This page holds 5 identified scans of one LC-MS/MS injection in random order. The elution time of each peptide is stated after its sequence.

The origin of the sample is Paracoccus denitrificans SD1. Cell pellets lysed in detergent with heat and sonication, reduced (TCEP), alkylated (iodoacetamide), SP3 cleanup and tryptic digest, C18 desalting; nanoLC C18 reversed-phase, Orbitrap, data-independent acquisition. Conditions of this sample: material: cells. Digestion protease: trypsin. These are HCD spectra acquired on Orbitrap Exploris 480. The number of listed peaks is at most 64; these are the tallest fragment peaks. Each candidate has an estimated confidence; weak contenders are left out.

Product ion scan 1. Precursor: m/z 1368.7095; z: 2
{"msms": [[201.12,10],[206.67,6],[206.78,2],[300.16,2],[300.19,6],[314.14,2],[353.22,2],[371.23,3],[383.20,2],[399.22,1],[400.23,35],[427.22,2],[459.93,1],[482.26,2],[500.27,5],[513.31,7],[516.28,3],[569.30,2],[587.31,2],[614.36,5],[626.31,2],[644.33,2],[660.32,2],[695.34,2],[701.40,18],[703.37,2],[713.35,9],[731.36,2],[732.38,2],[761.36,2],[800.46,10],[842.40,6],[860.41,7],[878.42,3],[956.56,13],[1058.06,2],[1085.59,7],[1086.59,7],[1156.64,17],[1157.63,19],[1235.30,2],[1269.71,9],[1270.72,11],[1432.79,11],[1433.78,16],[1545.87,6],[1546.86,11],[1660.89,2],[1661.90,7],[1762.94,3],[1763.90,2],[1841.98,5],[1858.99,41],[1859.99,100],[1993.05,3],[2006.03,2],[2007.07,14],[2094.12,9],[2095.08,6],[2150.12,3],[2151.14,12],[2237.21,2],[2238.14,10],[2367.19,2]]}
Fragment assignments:
400.23 y4
513.31 y5 +L
614.36 y6 +T
701.40 y7 +S
800.46 y8 +V
956.56 y10 +GV
1085.59 y11 +E
1156.64 y12 +A
1269.71 y13 +I
1432.79 y14 +Y
1545.87 y15 +L
1660.89 y16 +D
1858.99 y18 +PT
2006.03 y19 +F
2150.12 y21 +GS
201.12 b2 +TV
300.19 b3 +V
371.23 b4 +A
500.27 b5 +E
587.31 b6 +S
644.33 b7 +G
731.36 b8 +S
878.42 b9 +F
383.20 y4-NH3
1841.98 y18-NH3
353.22 b4-H2O
482.26 b5-H2O
569.30 b6-H2O
626.31 b7-H2O
713.35 b8-H2O
860.41 b9-H2O
300.16 internal-VAE
314.14 internal-PTD
399.22 internal-VVAE
427.22 internal-PTDL
703.37 internal-PTDLYI
1086.59 y11 M+1
1270.72 y13 M+1
1433.78 y14 M+1
1546.86 y15 M+1
Best hit: TVVAESGSFPTDLYIAEGVVSTLPGAR, 0.99
tR = 104.6 min

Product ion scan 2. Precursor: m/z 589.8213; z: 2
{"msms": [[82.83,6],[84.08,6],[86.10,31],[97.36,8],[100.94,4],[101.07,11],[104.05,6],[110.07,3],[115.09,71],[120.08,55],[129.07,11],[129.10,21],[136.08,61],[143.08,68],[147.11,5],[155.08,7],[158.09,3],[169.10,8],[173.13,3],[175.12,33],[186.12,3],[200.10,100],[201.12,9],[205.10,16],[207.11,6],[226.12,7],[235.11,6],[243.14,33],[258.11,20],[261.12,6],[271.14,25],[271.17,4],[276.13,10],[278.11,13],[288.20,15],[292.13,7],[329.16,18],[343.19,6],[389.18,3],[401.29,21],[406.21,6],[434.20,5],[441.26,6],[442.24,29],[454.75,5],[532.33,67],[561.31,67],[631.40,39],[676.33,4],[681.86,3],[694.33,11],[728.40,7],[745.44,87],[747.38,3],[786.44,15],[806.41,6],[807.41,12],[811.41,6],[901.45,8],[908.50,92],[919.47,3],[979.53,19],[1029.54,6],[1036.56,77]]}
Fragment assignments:
175.12 y1 +R
288.20 y2 +L
401.29 y3 +L
532.33 y4 +M
631.40 y5 +V
745.44 y6 +N
908.50 y7 +Y
454.75 y7(2+)
979.53 y8 +A
1036.56 y9 +G
143.08 b2 +AA
200.10 b3 +G
271.14 b4 +A
434.20 b5 +Y
158.09 y1-NH3
115.09 a2
243.14 a4
406.21 a5
101.07 internal-AG-CO
129.07 internal-AG
207.11 internal-AY-CO
235.11 internal-AY
278.11 internal-YN
292.13 internal-GAY
86.10 immonium L/I
104.05 immonium M
136.08 immonium Y
Best hit: AAGAYNVMLLR, 0.99
tR = 60.8 min

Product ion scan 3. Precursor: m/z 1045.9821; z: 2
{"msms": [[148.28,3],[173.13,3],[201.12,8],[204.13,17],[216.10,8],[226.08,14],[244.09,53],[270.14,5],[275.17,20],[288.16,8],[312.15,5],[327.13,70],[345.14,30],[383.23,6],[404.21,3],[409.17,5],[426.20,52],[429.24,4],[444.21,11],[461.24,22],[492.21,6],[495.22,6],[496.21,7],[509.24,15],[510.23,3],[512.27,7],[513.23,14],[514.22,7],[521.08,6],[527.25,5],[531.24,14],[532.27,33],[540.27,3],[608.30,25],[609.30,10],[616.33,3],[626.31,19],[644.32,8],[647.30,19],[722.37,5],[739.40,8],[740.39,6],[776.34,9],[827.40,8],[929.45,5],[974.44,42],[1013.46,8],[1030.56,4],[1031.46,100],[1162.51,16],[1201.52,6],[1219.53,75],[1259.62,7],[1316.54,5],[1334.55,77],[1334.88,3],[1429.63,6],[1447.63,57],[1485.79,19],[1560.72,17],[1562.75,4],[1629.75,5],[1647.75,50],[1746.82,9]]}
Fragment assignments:
204.13 y2 +GK
275.17 y3 +A
404.21 y4 +E
461.24 y5 +G
532.27 y6 +A
647.30 y7 +D
776.34 y8 +E
974.44 y10 +PT
1031.46 y11 +G
1162.51 y12 +M
1219.53 y13 +G
1334.55 y14 +D
1447.63 y15 +L
1560.72 y16 +L
1647.75 y17 +S
1746.82 y18 +V
244.09 b2 +NE
345.14 b3 +T
444.21 b4 +V
531.24 b5 +S
644.32 b6 +L
929.45 b9 +LDG
1013.46 y11-H2O
1201.52 y13-H2O
1316.54 y14-H2O
1429.63 y15-H2O
1629.75 y17-H2O
226.08 b2-H2O
327.13 b3-H2O
426.20 b4-H2O
513.23 b5-H2O
626.31 b6-H2O
739.40 b7-H2O
216.10 a2
616.33 a6
173.13 internal-TV-CO
201.12 internal-TV
270.14 internal-TVS-H2O
288.16 internal-TVS
Best hit: NETVSLLDGMGPTEDAGEAGK, 0.99
tR = 62.3 min

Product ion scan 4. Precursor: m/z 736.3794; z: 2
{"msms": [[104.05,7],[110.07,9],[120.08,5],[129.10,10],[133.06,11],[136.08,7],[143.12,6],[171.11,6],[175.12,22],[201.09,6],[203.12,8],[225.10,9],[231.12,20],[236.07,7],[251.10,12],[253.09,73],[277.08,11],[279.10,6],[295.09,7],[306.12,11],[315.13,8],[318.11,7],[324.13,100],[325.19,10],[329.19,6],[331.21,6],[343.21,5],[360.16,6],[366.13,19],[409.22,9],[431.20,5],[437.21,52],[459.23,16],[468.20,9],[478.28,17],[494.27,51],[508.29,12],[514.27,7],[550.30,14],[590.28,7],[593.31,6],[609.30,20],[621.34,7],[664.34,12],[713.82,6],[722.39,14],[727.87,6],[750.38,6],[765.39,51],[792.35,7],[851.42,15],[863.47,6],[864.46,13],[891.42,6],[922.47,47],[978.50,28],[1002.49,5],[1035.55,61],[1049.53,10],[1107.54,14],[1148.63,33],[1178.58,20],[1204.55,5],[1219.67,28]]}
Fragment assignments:
175.12 y1 +R
494.27 y4 +GYV
609.30 y5 +D
722.39 y6 +I
851.42 y7 +E
922.47 y8 +A
1035.55 y9 +I
1148.63 y10 +I
1219.67 y11 +A
253.09 b2 +DH
324.13 b3 +A
437.21 b4 +I
550.30 b5 +I
621.34 b6 +A
750.38 b7 +E
306.12 b3-H2O
225.10 a2
409.22 a4
727.87 p-NH3(2+)
201.09 internal-AE
110.07 immonium H
136.08 immonium Y
Best hit: DHAIIAEIDGYVR, 0.99
tR = 51.6 min

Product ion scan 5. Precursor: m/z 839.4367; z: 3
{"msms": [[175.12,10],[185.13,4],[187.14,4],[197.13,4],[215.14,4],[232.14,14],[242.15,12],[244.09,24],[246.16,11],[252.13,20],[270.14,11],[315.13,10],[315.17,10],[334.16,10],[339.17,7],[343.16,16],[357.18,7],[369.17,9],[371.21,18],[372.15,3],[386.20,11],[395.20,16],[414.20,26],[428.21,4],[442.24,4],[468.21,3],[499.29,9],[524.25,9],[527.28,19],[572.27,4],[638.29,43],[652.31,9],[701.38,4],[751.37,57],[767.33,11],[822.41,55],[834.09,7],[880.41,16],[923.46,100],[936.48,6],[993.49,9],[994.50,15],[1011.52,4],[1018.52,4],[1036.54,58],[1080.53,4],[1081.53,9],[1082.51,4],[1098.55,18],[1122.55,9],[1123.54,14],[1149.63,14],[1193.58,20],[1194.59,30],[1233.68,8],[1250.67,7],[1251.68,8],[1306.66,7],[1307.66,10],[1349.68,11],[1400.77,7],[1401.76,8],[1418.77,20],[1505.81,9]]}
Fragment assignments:
175.12 y1 +R
232.14 y2 +G
395.20 y3 +Y
524.25 y4 +E
638.29 y5 +N
751.37 y6 +L
822.41 y7 +A
923.46 y8 +T
1036.54 y9 +L
1149.63 y10 +I
1250.67 y11 +T
1418.77 y13 +PA
1505.81 y14 +S
244.09 b3 +GDA
343.16 b4 +V
414.20 b5 +A
527.28 b6 +I
1011.52 b11
1098.55 b12 +S
1018.52 y9-H2O
1400.77 y13-H2O
880.41 b10-H2O
993.49 b11-H2O
1080.53 b12-H2O
1349.68 b15-H2O
315.17 a4
386.20 a5
499.29 a6
185.13 internal-AI
187.14 internal-TI-CO
197.13 internal-TI-H2O
215.14 internal-TI
242.15 internal-AVA
252.13 internal-PAT-H2O
270.14 internal-PAT
339.17 internal-LNE-H2O
357.18 internal-LNE
372.15 internal-NGEA
428.21 internal-ALNE
1251.68 y11 M+1
Best hit: GDAVAINGEALSPATILTALNEYGR, 0.99
tR = 111.0 min